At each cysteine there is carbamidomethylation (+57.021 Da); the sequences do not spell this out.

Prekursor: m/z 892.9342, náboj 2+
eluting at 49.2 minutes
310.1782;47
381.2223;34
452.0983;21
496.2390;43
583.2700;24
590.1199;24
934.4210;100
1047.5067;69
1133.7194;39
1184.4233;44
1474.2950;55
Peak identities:
y5: 583.2700
y8 +SYT: 934.4210
y9 +L: 1047.5067
b3 +(pyro)-QVV: 310.1782
b5 +AD: 496.2390
Sequence: (pyro)-QVVADELLSYTDSFSK (90%)
PTMs: cyclisation to pyroglutamate on the N-terminus; Calculated mass: 1783.8516 Da; Backbone bonds with an ion: 5 of 15

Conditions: Sample origin: Arabidopsis thaliana. Recorded for this sample: material: rosette leaf, StrepTactin affinity eluate. The protease here was trypsin. The instrument used was Q Exactive.